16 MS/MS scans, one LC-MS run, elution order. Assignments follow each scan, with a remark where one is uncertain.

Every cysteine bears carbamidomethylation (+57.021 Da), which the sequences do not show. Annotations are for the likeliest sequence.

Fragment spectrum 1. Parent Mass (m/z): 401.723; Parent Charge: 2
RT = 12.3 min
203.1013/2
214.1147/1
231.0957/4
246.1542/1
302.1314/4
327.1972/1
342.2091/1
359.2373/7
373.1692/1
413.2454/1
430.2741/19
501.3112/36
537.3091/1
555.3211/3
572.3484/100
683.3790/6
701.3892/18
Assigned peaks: {"y2 +AR": 246.15, "y3 +L": 359.24, "y4 +A": 430.27, "y5 +A": 501.31, "y6 +A": 572.35, "y7 +E": 701.39, "b2 +TE": 231.10, "b3 +A": 302.13, "b4 +A": 373.17, "y3-NH3": 342.21, "y4-NH3": 413.25, "y6-NH3": 555.32, "y7-H2O": 683.38, "a2": 203.10}
Potential peptides:
* TEAAALAR: confident
Chemical formula: C33H59N11O12
Explained intensity: 98%
Protein's organism: Mycobacterium phage

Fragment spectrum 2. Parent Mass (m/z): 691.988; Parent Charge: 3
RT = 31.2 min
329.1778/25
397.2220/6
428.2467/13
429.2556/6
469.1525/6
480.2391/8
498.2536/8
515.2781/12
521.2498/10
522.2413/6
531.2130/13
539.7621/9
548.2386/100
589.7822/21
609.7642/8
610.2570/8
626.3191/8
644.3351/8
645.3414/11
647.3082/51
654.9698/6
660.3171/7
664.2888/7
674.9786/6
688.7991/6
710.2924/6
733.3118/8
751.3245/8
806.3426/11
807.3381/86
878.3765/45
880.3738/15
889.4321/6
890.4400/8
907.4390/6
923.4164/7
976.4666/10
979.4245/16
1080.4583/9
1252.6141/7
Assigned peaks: {"y5": 548.24, "y6 +V": 647.31, "y7 +C": 807.34, "y8 +A": 878.38, "y9 +T": 979.42, "y10 +T": 1080.46, "b3 +TLN": 329.18, "b4 +V": 428.25, "b5 +S": 515.28, "b9": 907.44, "y5-NH3": 531.21, "b5-NH3": 498.25, "b6-H2O": 644.34, "b9-H2O": 889.43, "b9-NH3": 890.44, "b10-H2O": 976.47}
Potential peptides:
* TLNVSFGTSSTTACVGNDSR: confident
Chemical formula: C83H136N26O34S
Explained intensity: 67%
Protein's organism: Mycobacterium phage

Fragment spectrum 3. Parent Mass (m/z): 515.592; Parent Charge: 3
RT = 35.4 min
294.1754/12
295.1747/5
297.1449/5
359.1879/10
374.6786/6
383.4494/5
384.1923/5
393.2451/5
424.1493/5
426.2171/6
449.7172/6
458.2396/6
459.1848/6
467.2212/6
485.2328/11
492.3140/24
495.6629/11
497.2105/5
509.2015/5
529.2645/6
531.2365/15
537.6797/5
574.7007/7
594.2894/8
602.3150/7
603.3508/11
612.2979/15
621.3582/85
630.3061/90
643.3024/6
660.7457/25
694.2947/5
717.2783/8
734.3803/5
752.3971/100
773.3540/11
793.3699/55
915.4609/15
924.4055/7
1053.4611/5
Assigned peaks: {"y2 +FK": 294.18, "y3 +V": 393.25, "y4 +V": 492.31, "y5 +E": 621.36, "y6 +M": 752.40, "y7 +Y": 915.46, "y7(2+)": 458.24, "b3 +TKE": 359.19, "b5 +GD": 531.24, "b6 +V": 630.31, "b7 +Y": 793.37, "b8 +M": 924.41, "b9 +E": 1053.46, "y5-H2O": 603.35, "y6-H2O": 734.38, "y7-NH3(2+)": 449.72, "b6-H2O": 612.30, "a6": 602.32, "int. YME": 424.15, "int. DVYM": 509.20}
Potential peptides:
* TKEGDVYMEVVFK: confident
Chemical formula: C70H109N15O22S
Explained intensity: 76%
Protein's organism: Mycobacterium phage

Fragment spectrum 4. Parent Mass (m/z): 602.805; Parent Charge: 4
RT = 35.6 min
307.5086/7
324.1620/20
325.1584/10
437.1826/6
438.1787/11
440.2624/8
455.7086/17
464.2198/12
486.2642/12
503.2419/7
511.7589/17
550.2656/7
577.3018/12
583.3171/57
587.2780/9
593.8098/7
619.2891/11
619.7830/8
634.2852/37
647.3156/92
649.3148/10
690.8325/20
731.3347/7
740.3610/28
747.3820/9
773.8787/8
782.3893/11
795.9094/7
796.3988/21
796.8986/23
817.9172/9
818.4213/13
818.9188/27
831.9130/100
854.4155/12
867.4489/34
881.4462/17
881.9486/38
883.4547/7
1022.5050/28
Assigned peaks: {"y3 +DM(ox)R": 437.18, "y4 +L": 550.27, "y5 +P": 647.32, "y5(2+)": 324.16, "b10(2+)": 619.29, "b14(2+)": 796.40, "b15(2+) +A": 831.91, "b16(2+) +V": 881.45, "y4-CH4SO": 486.26, "y5-CH4SO": 583.32, "b13-NH3(2+)": 731.33, "b14(2+) iso1": 796.90}
Potential peptides:
* AYYDAERRPDAIGLAVPLDM(ox)R: fairly confident
Chemical formula: C105H166N30O33S
Explained intensity: 47%
Protein's organism: Mycobacterium phage

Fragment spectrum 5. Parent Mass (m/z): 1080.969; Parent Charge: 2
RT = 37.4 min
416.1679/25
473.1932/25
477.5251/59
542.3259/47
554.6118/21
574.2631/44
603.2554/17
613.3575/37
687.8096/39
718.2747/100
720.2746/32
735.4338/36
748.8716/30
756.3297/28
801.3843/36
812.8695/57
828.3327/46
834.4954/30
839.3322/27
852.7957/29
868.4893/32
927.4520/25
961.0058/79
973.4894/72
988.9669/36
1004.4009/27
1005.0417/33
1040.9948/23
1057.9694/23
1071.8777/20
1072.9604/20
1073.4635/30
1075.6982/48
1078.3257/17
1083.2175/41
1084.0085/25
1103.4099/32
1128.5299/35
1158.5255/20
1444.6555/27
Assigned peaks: {"y9": 1158.53, "b5": 603.26, "b6 +D": 718.27}
Potential peptides:
* RAEMDDIGDMTEQVYTMR: tentative

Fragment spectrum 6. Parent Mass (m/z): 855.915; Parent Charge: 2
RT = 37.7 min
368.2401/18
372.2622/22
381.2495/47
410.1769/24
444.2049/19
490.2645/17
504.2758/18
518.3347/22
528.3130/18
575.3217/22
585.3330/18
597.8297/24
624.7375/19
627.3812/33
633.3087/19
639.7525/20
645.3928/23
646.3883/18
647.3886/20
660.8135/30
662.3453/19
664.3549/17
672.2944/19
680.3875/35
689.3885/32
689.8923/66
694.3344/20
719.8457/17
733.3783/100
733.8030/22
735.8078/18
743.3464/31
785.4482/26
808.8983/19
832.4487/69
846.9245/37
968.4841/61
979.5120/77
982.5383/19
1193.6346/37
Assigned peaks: {"y8": 968.48, "b6": 743.35, "p-H2O(2+)": 846.92}
Potential peptides:
* ERGWVDMGYTIVER: tentative

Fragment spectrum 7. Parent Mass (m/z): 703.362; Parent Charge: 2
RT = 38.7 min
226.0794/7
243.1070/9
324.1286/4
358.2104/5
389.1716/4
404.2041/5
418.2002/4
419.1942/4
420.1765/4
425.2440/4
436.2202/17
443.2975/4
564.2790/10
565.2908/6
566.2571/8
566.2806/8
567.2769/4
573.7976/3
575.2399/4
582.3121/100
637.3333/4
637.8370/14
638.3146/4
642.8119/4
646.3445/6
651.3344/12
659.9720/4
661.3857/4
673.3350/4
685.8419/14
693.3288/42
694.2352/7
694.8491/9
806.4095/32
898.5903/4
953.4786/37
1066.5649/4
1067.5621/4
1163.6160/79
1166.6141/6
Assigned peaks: {"y5": 693.33, "y6 +L": 806.41, "y7 +F": 953.48, "y8 +L": 1066.56, "y9 +P": 1163.62, "y9(2+)": 582.31, "y10(2+) +Q": 646.34, "b2 +NQ": 243.11, "y9-NH3(2+)": 573.80, "y10-H2O(2+)": 637.33, "b2-NH3": 226.08, "b4-NH3": 436.22, "p-NH3(2+)": 694.85, "int. PLF": 358.21, "y8 iso1": 1067.56}
Potential peptides:
* NQPLFLEQNFR: confident
Chemical formula: C64H96N18O18
Explained intensity: 71%
Protein's organism: Mycobacterium phage

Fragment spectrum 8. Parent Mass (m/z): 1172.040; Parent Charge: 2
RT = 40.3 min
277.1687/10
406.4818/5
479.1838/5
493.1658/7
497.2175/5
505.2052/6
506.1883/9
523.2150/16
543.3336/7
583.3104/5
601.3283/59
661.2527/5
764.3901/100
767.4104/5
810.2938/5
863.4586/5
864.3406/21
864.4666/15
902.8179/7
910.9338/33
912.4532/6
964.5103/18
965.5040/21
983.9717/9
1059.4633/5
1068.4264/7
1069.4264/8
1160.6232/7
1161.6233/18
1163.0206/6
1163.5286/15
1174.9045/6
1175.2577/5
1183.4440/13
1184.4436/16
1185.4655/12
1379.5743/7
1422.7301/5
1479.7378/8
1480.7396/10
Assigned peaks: {"y5": 601.33, "y6 +Y": 764.39, "y7 +V": 863.46, "y8 +T": 964.51, "y10 +PV": 1160.62, "y12 +FD": 1422.73, "y13 +G": 1479.74, "y16(2+) +PED": 910.93, "b6": 523.22, "b9 +PED": 864.34, "b11 +GF": 1068.43, "b12 +D": 1183.44, "b14 +PV": 1379.57, "y5-H2O": 583.31, "b6-H2O": 505.21, "p-H2O(2+)": 1163.02, "p-NH3(2+)": 1163.53, "b11 iso1": 1069.43, "b12 iso1": 1184.44, "y13 iso1": 1480.74}
Potential peptides:
* GGTYGSPEDGFDPVTVYPEVTR: fairly confident
Chemical formula: C104H151N25O37
Explained intensity: 69%
Protein's organism: Mycobacterium phage

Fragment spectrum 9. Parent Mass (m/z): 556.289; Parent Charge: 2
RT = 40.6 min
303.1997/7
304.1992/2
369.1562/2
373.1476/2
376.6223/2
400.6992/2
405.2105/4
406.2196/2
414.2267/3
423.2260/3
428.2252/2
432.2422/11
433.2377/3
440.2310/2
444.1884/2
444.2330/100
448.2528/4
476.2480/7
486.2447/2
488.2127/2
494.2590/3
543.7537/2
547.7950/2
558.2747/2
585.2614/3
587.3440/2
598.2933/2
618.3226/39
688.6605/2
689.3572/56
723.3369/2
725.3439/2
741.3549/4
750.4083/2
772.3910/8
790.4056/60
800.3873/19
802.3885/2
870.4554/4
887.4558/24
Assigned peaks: {"y3 +GVK": 303.20, "y4 +E": 432.24, "y5 +W": 618.32, "y6 +A": 689.36, "y7 +T": 790.41, "y8 +P": 887.46, "y8(2+)": 444.23, "b4": 423.23, "b5 +A": 494.26, "y7-H2O": 772.39, "b4-H2O": 405.21, "b5-H2O": 476.25, "int. WEG": 373.15, "int. AWEG": 444.19, "int. TAWE": 488.21, "int. PTAWE": 585.26}
Potential peptides:
* (pyro)-QIPTAWEGVK: confident
Chemical formula: C52H78N12O15
Explained intensity: 82%
Protein's organism: Mycobacterium phage

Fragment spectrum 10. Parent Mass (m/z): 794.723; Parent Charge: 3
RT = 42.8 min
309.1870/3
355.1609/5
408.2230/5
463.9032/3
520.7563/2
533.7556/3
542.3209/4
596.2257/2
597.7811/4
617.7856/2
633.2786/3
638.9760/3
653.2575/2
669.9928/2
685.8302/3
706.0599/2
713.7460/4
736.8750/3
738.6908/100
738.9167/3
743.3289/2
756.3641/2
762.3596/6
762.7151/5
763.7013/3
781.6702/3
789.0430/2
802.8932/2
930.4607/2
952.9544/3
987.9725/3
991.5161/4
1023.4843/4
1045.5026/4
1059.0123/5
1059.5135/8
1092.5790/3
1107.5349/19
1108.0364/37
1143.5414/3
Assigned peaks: {"y16(2+)": 930.46, "y17(2+) +D": 987.97, "y18(2+) +A": 1023.48, "y19(2+) +A": 1059.01, "y20(2+) +P": 1107.53, "y20(3+)": 738.69, "b5": 408.22, "b13(2+)": 617.79, "b18(2+)": 952.95, "y6-NH3": 762.36, "p-NH3(3+)": 789.04, "y19(2+) iso1": 1059.51, "y20(2+) iso1": 1108.04}
Potential peptides:
* PAPAADMTTLAGHQQLWDTVMK: fairly confident
Chemical formula: C104H164N28O32S2
Explained intensity: 70%
Protein's organism: Mycobacterium phage

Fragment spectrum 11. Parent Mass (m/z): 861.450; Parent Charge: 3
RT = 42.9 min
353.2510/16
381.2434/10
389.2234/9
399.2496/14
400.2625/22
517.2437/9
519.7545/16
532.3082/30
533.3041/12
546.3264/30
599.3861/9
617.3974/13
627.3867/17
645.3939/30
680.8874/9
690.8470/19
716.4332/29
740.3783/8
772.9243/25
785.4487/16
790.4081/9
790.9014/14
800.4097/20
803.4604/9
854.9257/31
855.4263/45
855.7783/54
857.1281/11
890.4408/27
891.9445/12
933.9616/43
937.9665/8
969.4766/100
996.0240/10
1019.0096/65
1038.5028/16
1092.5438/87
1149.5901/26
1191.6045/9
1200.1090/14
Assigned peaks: {"y9": 1038.50, "y9(2+)": 519.75, "y14(2+)": 790.41, "y15(2+) +E": 854.93, "y16(2+) +A": 890.44, "y17(2+) +S": 933.96, "y18(2+) +A": 969.48, "y19(2+) +V": 1019.01, "y20(2+) +F": 1092.54, "b5": 546.33, "b6 +V": 645.39, "b7 +A": 716.43, "b8 +S": 803.46, "b15(2+)": 772.92, "b6-H2O": 627.39, "b8-H2O": 785.45, "a6": 617.40, "p-NH3(3+)": 855.78, "y15(2+) iso1": 855.43}
Potential peptides:
* IATIFVASAETVRANPANYLGTM(ox)R: fairly confident
* IATIFVASAETVRANP(ox)ANYLGTMR: doubtful
The fragments leave the site open.
Chemical formula: C113H184N32O35S
Explained intensity: 69%
Protein's organism: Mycobacterium phage

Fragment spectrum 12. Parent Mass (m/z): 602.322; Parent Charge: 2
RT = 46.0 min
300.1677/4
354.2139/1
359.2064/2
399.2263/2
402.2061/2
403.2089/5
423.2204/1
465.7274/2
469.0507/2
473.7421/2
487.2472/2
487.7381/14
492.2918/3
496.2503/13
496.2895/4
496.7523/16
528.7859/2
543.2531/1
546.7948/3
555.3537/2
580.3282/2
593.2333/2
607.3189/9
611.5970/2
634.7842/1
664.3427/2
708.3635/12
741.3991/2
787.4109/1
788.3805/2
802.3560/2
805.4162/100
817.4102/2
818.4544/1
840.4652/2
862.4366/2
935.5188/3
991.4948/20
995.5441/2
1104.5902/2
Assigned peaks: {"y4": 492.29, "y5 +D": 607.32, "y6 +T": 708.36, "y7 +P": 805.42, "y7(2+)": 403.21, "y8 +W": 991.49, "y8(2+)": 496.25, "b4": 496.29, "y7-H2O": 787.41, "y8-H2O(2+)": 487.25, "y8-NH3(2+)": 487.74, "int. IW": 300.17}
Potential peptides:
* VIWPTDGFIR: fairly confident
Chemical formula: C58H86N14O14
Explained intensity: 74%
Protein's organism: Mycobacterium phage

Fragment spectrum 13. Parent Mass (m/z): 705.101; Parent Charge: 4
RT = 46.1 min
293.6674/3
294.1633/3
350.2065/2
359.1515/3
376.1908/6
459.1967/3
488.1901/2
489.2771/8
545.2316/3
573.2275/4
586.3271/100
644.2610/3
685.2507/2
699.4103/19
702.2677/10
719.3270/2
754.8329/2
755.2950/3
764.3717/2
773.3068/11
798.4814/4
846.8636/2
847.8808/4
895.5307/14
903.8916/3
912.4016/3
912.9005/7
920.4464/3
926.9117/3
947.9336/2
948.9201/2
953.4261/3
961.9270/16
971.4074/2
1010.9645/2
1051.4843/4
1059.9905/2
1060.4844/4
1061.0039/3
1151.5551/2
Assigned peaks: {"y3 +SNR": 376.19, "y4 +I": 489.28, "y5 +P": 586.33, "y5(2+)": 293.67, "y6 +I": 699.41, "y6(2+)": 350.21, "y7 +V": 798.48, "y8 +P": 895.53, "b5": 573.23, "b6 +E": 702.27, "b7 +A": 773.31, "b9 +PT": 971.41, "b16(2+)": 846.86, "b17(2+) +M": 912.40, "b18(2+) +V": 961.93, "b20(2+) +PV": 1059.99, "b7-H2O": 755.30, "a5": 545.23, "b20(2+) iso1": 1060.48}
Potential peptides:
* AEGEWEAPTSTPHGLEMVPVIPISNR: fairly confident
Chemical formula: C124H193N33O40S
Explained intensity: 78%
Protein's organism: Mycobacterium phage

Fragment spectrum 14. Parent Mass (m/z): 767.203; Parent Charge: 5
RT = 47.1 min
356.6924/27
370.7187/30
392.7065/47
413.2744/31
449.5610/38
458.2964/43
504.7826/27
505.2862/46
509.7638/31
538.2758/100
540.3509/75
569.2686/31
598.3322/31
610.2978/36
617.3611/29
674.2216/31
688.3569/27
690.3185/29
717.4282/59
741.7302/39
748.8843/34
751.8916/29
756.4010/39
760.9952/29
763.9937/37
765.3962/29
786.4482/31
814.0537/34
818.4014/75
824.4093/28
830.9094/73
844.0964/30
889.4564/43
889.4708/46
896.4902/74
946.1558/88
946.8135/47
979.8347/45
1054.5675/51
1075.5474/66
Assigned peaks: {"y4": 458.30, "y6 +MK": 717.43, "y8 +GD": 889.47, "y9(2+) +E": 509.76, "y10 +G": 1075.55, "y10(2+)": 538.28, "y13(2+) +QWI": 751.89, "y15(2+) +SA": 830.91, "y22(3+)": 818.40, "b5": 540.35, "b9": 896.49, "b11 +TG": 1054.57}
Potential peptides:
* VAQKIPMGATGIVIPHWTGDVSAQWIGEGDMKPITK: fairly confident
Chemical formula: C173H275N45O49S2
Explained intensity: 42%
Protein's organism: Mycobacterium phage

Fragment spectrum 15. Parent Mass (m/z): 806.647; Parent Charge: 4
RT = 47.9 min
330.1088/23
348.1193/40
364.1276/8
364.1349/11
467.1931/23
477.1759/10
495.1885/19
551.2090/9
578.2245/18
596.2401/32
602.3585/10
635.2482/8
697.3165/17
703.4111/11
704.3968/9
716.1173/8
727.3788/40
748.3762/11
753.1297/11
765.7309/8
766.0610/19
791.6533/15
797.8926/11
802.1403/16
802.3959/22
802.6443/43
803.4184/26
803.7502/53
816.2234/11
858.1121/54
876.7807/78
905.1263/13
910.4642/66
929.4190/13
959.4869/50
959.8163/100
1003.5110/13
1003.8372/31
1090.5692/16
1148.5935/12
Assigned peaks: {"y5": 602.36, "y6 +T": 703.41, "y19(2+)": 1090.57, "y19(3+)": 727.38, "y20(3+) +D": 765.73, "y21(3+) +L": 803.42, "y23(3+) +GY": 876.78, "y24(3+) +T": 910.46, "y25(3+) +F": 959.49, "b3 +DTM": 348.12, "b4 +F": 495.19, "b5 +T": 596.24, "b8 +GYL": 929.42, "b3-H2O": 330.11, "b4-H2O": 477.18, "b5-H2O": 578.22, "b6-H2O": 635.25, "a4": 467.19, "p-H2O(4+)": 802.14, "p-NH3(4+)": 802.40, "y20(3+) iso1": 766.06, "p-NH3(4+) iso1": 802.64, "y21(3+) iso1": 803.75, "y25(3+) iso1": 959.82}
Potential peptides:
* DTMFTGYLDPVQAKDYFAEAEKTSIVQR: fairly confident
Chemical formula: C144H219N35O47S
Explained intensity: 75%
Protein's organism: Mycobacterium phage

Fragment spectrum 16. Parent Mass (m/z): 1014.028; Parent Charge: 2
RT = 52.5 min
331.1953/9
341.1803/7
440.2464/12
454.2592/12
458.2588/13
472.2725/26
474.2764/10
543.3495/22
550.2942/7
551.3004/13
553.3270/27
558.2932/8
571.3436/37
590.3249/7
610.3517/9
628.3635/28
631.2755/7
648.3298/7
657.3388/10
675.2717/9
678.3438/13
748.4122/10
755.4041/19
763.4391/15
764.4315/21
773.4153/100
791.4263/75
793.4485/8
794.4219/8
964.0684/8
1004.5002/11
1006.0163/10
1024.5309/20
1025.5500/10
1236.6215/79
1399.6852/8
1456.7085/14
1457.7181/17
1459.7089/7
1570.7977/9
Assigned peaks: {"y4": 550.29, "y6 +TI": 764.43, "y10": 1236.62, "y11 +Y": 1399.69, "y12 +G": 1456.71, "b5": 458.26, "b6 +L": 571.34, "b7 +G": 628.36, "b8 +Y": 791.43, "b4-H2O": 341.18, "b5-H2O": 440.25, "b6-H2O": 553.33, "b7-H2O": 610.35, "b8-H2O": 773.42, "a6": 543.35, "y12 iso1": 1457.72}
Potential peptides:
* VGTTVLGYPDPYTIFVER: fairly confident
Chemical formula: C95H143N21O28
Explained intensity: 64%
Protein's organism: Mycobacterium phage

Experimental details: Material from Mycobacterium phage Bxb1 was analysed. Sample details: material: purified phage particles; extract: SDS lysate, S-trap tryptic digest. The digest was prepared with trypsin. Acquisition instrument: timsTOF Pro 2.